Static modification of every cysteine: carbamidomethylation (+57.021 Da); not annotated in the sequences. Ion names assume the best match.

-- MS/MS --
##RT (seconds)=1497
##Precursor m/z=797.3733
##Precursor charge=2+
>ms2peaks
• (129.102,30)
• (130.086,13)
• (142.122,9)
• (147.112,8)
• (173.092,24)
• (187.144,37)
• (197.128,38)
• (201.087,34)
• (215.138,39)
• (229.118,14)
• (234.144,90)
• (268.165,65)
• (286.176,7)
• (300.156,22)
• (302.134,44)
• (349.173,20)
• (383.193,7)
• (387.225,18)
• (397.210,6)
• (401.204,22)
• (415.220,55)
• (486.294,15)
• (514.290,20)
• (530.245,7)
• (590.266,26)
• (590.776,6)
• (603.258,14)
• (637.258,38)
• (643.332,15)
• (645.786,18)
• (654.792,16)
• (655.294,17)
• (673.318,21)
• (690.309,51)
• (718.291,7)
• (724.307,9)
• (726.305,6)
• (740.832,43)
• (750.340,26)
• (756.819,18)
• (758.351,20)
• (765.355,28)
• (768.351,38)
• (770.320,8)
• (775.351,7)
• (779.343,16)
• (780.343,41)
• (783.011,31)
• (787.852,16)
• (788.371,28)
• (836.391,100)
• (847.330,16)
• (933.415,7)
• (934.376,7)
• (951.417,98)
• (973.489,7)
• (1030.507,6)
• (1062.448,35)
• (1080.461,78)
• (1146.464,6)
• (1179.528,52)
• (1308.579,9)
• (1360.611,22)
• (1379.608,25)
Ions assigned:
147.112 y1 +K
234.144 y2 +S
349.173 y3 +N[+0.9840]
637.258 y5 +CQ
765.355 y6 +K
836.391 y7 +A
951.417 y8 +N[+0.9840]
1080.461 y9 +E
1179.528 y10 +V
590.266 y10++
1308.579 y11 +E
654.792 y11++
1379.608 y12 +A
690.309 y12++
740.832 y13++ +T
215.138 b2 +LT
286.176 b3 +A
415.220 b4 +E
514.290 b5 +V
643.332 b6 +E
758.351 b7 +N[+0.9840]
1360.611 b12
129.102 y1-H2O
130.086 y1-NH3
933.415 y8-H2O
1062.448 y9-H2O
645.786 y11-H2O++
197.128 b2-H2O
268.165 b3-H2O
397.210 b4-H2O
187.144 a2
387.225 a4
486.294 a5
788.371 p-H2O++
173.092 TA internal
201.087 AE internal
229.118 EV internal
300.156 AEV internal
302.134 TAE internal
401.204 TAEV internal
655.294 y11++ 13C
Peptide: LTAEVEN[+0.9840]AKCQN[+0.9840]SK
Reliability: secure
Close rivals: none
Theoretical neutral mass: 1592.7352 Da
Mass error: -2.0 ppm
Explained intensity: 80%
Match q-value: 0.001
Precursor neutral mass: 1592.732 Da
Order not shown by the fragments: C10-Q11

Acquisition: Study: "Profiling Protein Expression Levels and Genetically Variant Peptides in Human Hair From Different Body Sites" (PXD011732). The sample derives from Homo sapiens. Peptides were produced with trypsin as the protease. Instrument = Q Exactive; fragmentation = HCD.